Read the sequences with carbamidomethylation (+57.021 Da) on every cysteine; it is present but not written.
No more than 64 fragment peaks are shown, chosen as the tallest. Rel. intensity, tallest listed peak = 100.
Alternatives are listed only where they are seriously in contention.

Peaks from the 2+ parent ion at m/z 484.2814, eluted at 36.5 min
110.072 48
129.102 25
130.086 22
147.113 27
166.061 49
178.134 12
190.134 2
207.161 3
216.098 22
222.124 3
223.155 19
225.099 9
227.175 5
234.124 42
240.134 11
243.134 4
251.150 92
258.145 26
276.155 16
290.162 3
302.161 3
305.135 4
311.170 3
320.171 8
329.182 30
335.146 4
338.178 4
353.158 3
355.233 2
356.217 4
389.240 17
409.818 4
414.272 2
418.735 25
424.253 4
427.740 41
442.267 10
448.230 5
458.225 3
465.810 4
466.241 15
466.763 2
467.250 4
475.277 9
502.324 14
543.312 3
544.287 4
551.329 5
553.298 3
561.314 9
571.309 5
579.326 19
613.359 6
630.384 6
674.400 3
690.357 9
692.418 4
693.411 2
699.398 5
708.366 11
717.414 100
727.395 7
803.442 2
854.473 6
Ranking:
- IHSQLLEK | 99%
Elemental formula: C43H74N12O13
Theoretical neutral mass: 966.5498 Da
Bonds covered: 7 of 7
Source protein: Prefoldin subunit 1 (PFDN1, O60925)
Location: 76-83
Species: Homo sapiens
Order not shown by the fragments: none
Assigned peaks: {"y1": 147.11, "y2": 276.16, "y3": 389.24, "y4": 502.32, "y5": 630.38, "y6": 717.41, "y7": 854.47, "y7 2+": 427.74, "b2": 251.15, "b4": 466.24, "b5": 579.33, "y1-H2O": 129.10, "y1-NH3": 130.09, "y2-H2O": 258.15, "y5-NH3": 613.36, "y6-H2O": 699.40, "y7-H2O 2+": 418.74, "b3-H2O": 320.17, "b4-H2O": 448.23, "b5-H2O": 561.31, "b6-H2O": 674.40, "b7-H2O": 803.44, "a2": 223.16, "a5": 551.33, "p-H2O 2+": 475.28, "int(SQ)": 216.10, "int(HS)": 225.10, "int(LL)": 227.18, "int(LE)": 243.13, "int(SQL-H2O)": 311.17, "int(SQL)": 329.18, "int(HSQ-H2O)": 335.15, "int(HSQ)": 353.16, "int(QLL)": 355.23, "int(LLE)": 356.22, "int(SQLL)": 442.27, "Imm-H": 110.07}

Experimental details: The analysed material came from Homo sapiens. Fragmentation: HCD.